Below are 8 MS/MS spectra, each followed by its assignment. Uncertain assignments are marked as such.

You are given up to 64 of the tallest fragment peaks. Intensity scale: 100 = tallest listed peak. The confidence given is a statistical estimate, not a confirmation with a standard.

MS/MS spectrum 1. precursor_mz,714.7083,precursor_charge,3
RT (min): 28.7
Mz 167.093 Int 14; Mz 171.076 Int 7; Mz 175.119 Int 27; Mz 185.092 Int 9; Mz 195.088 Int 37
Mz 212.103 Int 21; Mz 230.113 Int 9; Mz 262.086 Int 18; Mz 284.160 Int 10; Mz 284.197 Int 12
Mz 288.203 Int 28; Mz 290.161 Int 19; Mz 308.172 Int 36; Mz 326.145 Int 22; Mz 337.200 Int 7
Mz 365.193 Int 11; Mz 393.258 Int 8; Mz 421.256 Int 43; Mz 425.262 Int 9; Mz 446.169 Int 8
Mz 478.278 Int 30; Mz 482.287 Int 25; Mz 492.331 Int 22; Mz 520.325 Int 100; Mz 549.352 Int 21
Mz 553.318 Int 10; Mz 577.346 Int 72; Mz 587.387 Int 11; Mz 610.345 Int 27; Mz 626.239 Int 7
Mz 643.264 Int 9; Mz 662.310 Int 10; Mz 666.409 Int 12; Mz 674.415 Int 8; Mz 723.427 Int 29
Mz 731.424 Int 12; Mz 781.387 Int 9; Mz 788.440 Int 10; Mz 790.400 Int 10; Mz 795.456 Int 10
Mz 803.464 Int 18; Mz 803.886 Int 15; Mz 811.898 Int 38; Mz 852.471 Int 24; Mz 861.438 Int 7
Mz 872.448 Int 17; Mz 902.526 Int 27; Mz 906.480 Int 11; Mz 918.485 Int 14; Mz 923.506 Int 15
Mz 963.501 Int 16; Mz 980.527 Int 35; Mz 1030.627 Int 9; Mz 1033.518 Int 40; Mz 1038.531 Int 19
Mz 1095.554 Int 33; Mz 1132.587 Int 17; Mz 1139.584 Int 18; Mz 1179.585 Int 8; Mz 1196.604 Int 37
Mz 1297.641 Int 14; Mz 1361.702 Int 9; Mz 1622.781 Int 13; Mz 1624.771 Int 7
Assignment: HGLLVPNNTTDQELQH[Carbamidomethyl]IR
Match probability: 60%
Could also be: HGLLVPNNTTDQE[Carbamidomethyl]LQHIR, 5%
The fragments leave the site open.
Measured neutral mass: 2141.103 Da
Identified fragments (top candidate):
- b5, 520.33
- b4, 421.26
- y13++, 811.90
- y9, 1196.60
- b2, 195.09
- b3, 308.17
- y7, 980.53
- y8, 1095.55
- y5, 723.43
- y2, 288.20
- y4, 610.35
- y1, 175.12
- y3, 482.29
- y6, 852.47
- int PNN, 326.15
- a5, 492.33
- int PN, 212.10
- b3-H2O, 290.16
- y7-NH3, 963.50
- y10, 1297.64
- a2, 167.09
- y13, 1622.78
- int GLL, 284.20
- b7, 731.42
- int PNNTTD, 643.26
- a4, 393.26
- y9-NH3, 1179.59
- y14++, 861.44

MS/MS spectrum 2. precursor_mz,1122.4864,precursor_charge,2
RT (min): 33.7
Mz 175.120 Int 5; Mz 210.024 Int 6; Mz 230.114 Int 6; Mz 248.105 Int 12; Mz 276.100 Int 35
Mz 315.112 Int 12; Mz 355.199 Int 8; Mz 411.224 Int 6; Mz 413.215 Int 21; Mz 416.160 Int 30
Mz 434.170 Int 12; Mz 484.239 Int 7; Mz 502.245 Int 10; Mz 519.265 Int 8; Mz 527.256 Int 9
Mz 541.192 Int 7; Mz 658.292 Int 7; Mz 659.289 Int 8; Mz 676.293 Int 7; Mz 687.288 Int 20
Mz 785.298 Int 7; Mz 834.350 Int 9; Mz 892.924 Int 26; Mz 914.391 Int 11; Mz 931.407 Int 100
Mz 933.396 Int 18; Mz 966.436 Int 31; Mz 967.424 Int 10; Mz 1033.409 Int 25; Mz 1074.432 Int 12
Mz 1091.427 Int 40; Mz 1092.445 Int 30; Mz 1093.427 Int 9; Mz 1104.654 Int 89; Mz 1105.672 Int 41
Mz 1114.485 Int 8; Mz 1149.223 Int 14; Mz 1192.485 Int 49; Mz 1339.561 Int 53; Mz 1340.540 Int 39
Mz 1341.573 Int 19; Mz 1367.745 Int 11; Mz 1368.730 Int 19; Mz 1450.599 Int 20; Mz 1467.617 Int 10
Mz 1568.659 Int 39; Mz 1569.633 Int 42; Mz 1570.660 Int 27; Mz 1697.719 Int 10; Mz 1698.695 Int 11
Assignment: [Carbamyl]-MTGTLETQFTC[Carbamidomethyl]PFC[Carbamidomethyl]NHEK
Match probability: 55%
Could also be: none
Measured neutral mass: 2242.958 Da
Identified fragments:
- y7, 931.41
- y10, 1339.56
- y9, 1192.49
- y8, 1091.43
- y12, 1568.66
- b2, 276.10
- b4-H2O, 416.16
- y3, 413.22
- y5, 687.29
- y11-NH3, 1450.60
- a2, 248.11
- b3-H2O, 315.11
- b4, 434.17
- y7-NH3, 914.39
- y13, 1697.72
- y11, 1467.62
- y6, 834.35
- y4, 527.26
- int PFC[Carbamidomethyl]NHE, 785.30
- b6-H2O, 658.29
- b6, 676.29
- int TQ, 230.11

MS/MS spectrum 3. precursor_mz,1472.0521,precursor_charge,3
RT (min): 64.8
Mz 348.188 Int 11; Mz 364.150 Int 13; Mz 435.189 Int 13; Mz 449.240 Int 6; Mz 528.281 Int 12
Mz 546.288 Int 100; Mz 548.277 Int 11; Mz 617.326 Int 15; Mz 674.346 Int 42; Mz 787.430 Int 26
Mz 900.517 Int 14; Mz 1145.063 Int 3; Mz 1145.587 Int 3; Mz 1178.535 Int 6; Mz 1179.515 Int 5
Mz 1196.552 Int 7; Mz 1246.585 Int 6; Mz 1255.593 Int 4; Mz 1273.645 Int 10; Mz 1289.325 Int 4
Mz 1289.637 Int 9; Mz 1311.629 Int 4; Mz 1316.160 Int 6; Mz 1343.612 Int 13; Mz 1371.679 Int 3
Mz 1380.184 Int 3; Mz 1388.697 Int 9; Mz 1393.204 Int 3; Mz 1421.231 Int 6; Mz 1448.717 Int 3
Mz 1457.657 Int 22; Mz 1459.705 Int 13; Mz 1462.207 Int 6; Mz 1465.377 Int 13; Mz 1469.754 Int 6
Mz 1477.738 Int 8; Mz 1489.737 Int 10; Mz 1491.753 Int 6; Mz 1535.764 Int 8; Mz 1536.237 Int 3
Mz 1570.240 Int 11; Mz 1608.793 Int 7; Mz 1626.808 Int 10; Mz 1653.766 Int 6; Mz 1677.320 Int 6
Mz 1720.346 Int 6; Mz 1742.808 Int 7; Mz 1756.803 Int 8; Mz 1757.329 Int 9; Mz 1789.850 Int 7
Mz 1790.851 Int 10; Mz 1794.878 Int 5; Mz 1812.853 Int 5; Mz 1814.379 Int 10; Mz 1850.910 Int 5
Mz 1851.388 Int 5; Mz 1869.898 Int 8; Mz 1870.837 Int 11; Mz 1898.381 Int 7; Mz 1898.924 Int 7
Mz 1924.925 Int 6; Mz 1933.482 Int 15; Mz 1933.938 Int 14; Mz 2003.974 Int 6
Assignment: AYEALYNFSHFNPVQTQ[Deamidated]IFHTLYHTDC[Carbamidomethyl]NVLLGAPTGSGK at M+2
Match probability: 55%
Could also be: AYEALYNFSHFNPVQ[Deamidated]TQIFHTLYHTDC[Carbamidomethyl]NVLLGAPTGSGK at M+2, 20%; AYEALYNFSHFNPVQTQIFHTLYHTDC[Carbamidomethyl]NVLLGAPTGSGK at M+3, 10%
Either deamidation, or the instrument picked a heavier isotope.
Measured neutral mass: 4413.134 Da (M+2 peak)
Identified fragments (top candidate):
- y6, 546.29
- y8, 674.35
- y9, 787.43
- b12, 1457.66
- y7, 617.33
- y10, 900.52
- b33++, 1933.94
- b11, 1343.61
- b3, 364.15
- b4, 435.19
- parent-H2O+++, 1465.38
- y6-H2O, 528.28
- y4, 348.19
- b26++, 1570.24
- b5, 548.28
- y17 13C, 1790.85
- y16, 1626.81
- y13, 1273.65
- y15, 1489.74
- y14, 1388.70
- b29++, 1756.80
- b31++, 1869.90
- y29++, 1608.79
- b10, 1196.55
- y17, 1789.85
- b32++, 1898.38
- b14, 1653.77
- b21-H2O++, 1246.59
- y30++, 1677.32
- y19, 2003.97
- y24++, 1316.16
- b10-H2O, 1178.54
- b24++, 1462.21
- b33-H2O++, 1924.93
- y5, 449.24
- b10-NH3, 1179.52
- y33++, 1851.39
- b21++, 1255.59
- y14-NH3, 1371.68
- y25++, 1380.18

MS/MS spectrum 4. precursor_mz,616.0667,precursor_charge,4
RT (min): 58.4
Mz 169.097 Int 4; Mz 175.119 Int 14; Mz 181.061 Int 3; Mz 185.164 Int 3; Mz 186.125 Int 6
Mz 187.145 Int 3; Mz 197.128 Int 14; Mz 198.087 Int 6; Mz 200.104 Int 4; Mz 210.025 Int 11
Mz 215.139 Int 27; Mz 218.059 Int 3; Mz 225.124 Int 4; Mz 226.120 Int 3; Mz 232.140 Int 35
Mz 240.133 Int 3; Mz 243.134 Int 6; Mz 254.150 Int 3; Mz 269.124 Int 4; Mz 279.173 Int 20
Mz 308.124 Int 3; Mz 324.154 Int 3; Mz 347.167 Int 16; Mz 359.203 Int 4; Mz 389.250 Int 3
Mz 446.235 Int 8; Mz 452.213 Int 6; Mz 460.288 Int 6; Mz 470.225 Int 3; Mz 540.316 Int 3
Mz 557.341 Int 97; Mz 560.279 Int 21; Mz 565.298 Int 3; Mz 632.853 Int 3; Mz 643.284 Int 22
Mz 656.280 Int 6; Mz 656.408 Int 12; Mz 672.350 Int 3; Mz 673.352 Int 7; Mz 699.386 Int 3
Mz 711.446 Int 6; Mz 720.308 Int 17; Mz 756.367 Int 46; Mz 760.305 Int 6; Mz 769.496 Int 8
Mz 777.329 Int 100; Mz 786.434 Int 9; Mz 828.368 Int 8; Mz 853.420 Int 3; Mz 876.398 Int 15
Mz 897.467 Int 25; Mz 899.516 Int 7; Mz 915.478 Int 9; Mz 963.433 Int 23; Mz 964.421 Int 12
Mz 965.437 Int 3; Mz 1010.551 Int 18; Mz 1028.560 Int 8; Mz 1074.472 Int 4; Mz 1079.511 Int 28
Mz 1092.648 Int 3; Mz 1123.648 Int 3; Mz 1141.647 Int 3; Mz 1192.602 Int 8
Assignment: ELSGTIK[Carbamidomethyl]EILGTAQSVGC[Carbamidomethyl]NVDGR
Match probability: 70%
Could also be: none
Measured neutral mass: 2460.238 Da
Identified fragments:
- y7, 777.33
- y2, 232.14
- a2, 215.14
- b8-H2O, 897.47
- y9, 963.43
- y5, 560.28
- b9-H2O, 1010.55
- y6, 720.31
- y3, 347.17
- y8, 876.40
- y1, 175.12
- b7, 786.43
- b8, 915.48
- b9, 1028.56
- y4, 446.24
- y7-NH3, 760.31
- b2, 243.13
- b2-H2O, 225.12
- y10-NH3, 1074.47
- int AQ, 200.10
- int GC[Carbamidomethyl], 218.06
- b5-H2O, 470.23
- b10, 1141.65

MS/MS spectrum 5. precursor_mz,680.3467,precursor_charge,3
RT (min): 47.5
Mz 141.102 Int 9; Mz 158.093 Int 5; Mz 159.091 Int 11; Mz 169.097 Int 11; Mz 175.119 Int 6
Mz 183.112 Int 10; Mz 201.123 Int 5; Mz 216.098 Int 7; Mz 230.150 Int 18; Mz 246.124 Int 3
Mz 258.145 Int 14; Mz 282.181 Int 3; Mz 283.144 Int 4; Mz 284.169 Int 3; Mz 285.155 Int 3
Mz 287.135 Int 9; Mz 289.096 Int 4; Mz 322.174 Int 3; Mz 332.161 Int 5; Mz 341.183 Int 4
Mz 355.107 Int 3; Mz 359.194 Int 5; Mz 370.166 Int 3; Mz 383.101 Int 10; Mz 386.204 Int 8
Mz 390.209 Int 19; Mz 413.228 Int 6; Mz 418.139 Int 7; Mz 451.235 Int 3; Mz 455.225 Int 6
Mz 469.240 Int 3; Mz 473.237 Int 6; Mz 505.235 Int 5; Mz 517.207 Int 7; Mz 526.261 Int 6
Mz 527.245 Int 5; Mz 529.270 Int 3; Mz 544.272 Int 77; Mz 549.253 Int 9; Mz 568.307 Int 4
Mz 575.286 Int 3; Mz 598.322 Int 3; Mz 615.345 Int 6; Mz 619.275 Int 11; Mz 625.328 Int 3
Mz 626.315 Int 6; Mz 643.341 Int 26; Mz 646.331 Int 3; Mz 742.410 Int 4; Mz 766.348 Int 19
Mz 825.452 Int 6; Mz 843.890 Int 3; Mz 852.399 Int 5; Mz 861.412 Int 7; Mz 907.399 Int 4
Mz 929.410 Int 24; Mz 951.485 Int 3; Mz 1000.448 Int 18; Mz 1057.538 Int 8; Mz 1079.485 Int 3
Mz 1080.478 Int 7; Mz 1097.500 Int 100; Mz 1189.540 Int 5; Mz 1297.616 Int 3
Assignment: [Carbamidomethyl]-TVTNAVVTVPAYFNDSQR
Match probability: 55%
Could also be: none
Measured neutral mass: 2038.018 Da
Identified fragments:
- y9, 1097.50
- b5, 544.27
- b6, 643.34
- y7, 929.41
- y6, 766.35
- y3, 390.21
- a2, 230.15
- y8, 1000.45
- b2, 258.15
- int PA, 169.10
- y5, 619.28
- int VT-H2O, 183.11
- y9++, 549.25
- int TNA, 287.14
- int PA-CO, 141.10
- int VTNA, 386.20
- int TN, 216.10
- y9-NH3, 1080.48
- y1, 175.12
- b5-H2O, 526.26
- b4-H2O, 455.23
- b6-NH3, 626.32
- b4, 473.24
- b8-H2O, 825.45
- a6, 615.35
- int PAY, 332.16
- int VT, 201.12
- y1-NH3, 158.09
- b3, 359.19
- b5-NH3, 527.25
- y4, 505.24
- b3-H2O, 341.18
- b7, 742.41
- b6-H2O, 625.33
- y11, 1297.62
- y9-H2O, 1079.49
- int NAV, 285.16

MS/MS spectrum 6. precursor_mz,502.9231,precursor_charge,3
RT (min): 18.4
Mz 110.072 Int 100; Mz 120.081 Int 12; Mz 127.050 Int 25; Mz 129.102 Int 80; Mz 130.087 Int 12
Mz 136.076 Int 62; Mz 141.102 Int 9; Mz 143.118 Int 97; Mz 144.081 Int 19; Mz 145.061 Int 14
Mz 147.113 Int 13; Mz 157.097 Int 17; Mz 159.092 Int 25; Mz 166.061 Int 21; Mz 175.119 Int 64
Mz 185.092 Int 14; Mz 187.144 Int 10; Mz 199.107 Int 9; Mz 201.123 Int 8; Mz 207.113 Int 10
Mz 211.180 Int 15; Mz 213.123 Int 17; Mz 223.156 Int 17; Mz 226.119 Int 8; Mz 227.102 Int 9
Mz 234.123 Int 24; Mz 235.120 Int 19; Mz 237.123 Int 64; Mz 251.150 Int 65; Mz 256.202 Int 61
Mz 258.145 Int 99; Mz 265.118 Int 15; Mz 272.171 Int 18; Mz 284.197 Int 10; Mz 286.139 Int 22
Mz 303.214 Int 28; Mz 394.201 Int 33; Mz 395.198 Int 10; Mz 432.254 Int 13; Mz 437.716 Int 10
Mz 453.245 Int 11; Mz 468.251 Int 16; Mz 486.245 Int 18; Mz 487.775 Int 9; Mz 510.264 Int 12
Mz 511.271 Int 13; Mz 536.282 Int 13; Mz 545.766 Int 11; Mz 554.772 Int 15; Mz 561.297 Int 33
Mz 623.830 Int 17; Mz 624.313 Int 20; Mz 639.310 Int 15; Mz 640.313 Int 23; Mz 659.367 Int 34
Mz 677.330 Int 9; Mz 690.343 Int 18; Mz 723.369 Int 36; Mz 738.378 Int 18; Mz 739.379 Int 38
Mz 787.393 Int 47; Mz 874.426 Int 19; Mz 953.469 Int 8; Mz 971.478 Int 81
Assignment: [Carbamidomethyl]-DLLHPSPEEEKR
Match probability: 60%
Could also be: D[Carbamidomethyl]LLHPSPEEEKR, 10%
The fragments leave the site open.
Measured neutral mass: 1505.747 Da
Identified fragments (top candidate):
- imm H, 110.07
- a2, 258.15
- y8, 971.48
- y1, 175.12
- y6, 787.39
- y4, 561.30
- y6++, 394.20
- y2, 303.21
- b2, 286.14
- y7, 874.43
- y5, 690.34
- y8++, 486.25
- y9++, 554.77
- a1, 145.06
- y3, 432.25
- b4, 536.28
- y9-H2O++, 545.77
- y7++, 437.72
- y8-H2O, 953.47

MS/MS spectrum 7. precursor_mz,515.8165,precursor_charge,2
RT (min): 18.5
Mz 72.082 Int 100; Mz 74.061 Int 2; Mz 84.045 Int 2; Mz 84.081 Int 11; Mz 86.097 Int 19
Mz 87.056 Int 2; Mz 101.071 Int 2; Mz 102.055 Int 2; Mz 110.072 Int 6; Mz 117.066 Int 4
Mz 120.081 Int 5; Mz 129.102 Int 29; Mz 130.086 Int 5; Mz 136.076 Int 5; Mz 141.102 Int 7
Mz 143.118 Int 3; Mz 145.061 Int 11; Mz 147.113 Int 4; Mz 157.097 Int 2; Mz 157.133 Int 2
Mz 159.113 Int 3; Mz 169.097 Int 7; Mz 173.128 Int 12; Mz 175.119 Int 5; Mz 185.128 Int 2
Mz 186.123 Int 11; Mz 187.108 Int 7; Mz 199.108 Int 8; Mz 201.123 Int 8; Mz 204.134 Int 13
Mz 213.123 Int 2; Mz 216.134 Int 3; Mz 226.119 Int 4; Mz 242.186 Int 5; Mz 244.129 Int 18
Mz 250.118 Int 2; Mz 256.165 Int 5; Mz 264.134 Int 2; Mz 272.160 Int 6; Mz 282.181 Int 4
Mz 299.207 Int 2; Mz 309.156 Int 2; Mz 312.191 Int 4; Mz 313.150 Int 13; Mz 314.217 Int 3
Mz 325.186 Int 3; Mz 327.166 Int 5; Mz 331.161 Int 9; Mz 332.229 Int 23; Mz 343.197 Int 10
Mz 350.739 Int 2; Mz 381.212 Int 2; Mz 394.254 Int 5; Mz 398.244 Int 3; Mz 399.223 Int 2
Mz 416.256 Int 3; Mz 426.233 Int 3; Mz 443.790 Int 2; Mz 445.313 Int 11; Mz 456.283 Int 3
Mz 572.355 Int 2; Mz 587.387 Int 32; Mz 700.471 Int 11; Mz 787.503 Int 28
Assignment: SGVSLAALK[Carbamidomethyl]K
Match probability: 60%
Could also be: SGVSLAALKK[Carbamidomethyl], 15%
The fragments leave the site open.
Measured neutral mass: 1029.618 Da
Identified fragments (top candidate):
- imm V, 72.08
- y5, 587.39
- y1-H2O, 129.10
- y7, 787.50
- y2, 332.23
- imm L/I, 86.10
- b3, 244.13
- b4-H2O, 313.15
- int SL-CO, 173.13
- imm K-NH3, 84.08
- b2, 145.06
- y6, 700.47
- y3, 445.31
- int SLAA, 343.20
- b4, 331.16
- int SL, 201.12
- int VS, 187.11
- int VS-H2O, 169.10
- int SLA, 272.16
- int LAA, 256.17
- y7++, 394.25
- y1-NH3, 130.09
- y1, 147.11
- a2, 117.07
- b3-H2O, 226.12
- int VS-CO, 159.11
- a3, 216.13
- y2-H2O, 314.22
- b5-H2O, 426.23
- int GV, 157.10
- int LA, 185.13
- y6++, 350.74
- y8++, 443.79
- int LK[Carbamidomethyl], 299.21
- int LA-CO, 157.13

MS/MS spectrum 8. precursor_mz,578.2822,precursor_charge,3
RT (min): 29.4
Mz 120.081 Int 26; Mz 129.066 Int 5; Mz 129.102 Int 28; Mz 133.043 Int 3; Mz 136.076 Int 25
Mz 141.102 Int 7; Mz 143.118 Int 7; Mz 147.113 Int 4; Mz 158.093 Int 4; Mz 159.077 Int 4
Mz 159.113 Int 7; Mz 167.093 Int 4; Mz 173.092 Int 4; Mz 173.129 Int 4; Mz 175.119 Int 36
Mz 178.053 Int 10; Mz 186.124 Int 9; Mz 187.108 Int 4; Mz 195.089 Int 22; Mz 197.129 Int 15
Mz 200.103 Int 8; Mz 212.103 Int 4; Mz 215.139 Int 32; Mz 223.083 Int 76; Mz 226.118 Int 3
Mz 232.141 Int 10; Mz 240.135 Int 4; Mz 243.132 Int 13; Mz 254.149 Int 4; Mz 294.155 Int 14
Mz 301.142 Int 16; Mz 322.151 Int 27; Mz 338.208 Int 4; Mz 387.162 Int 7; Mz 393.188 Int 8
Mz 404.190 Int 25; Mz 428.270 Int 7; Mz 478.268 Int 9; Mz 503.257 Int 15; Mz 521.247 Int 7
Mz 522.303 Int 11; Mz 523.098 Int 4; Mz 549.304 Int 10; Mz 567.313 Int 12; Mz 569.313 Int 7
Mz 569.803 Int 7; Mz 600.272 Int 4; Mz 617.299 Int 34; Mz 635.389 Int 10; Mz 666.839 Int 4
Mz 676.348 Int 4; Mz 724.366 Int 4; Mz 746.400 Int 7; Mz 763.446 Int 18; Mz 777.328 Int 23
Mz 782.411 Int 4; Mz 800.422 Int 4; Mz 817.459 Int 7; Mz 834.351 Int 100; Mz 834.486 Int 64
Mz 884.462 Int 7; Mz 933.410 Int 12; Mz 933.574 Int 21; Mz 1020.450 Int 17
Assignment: EILGTAQSVGC[Carbamidomethyl]NVD[Carbamidomethyl]GR
Match probability: 90%
Could also be: none
Calculated monoisotopic mass: 1731.8210 Da
Bonds covered: 10 of 15
Measured neutral mass: 1731.825 Da
Identified fragments:
- y7, 834.35
- y1, 175.12
- y5, 617.30
- a2, 215.14
- y3, 404.19
- y6, 777.33
- y9, 1020.45
- y4, 503.26
- b2, 243.13
- b6-H2O, 567.31
- y8, 933.41
- y2, 232.14
- y3-NH3, 387.16
- y1-NH3, 158.09
- b8-H2O, 782.41
- b3-H2O, 338.21
- b8, 800.42
- y5-NH3, 600.27
- imm C(cam), 133.04

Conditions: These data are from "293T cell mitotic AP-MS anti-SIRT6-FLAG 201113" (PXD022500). Organism of origin: Homo sapiens. Proteolytic enzyme: trypsin. Tandem mass spectra were obtained on Q Exactive HF by means of HCD fragmentation.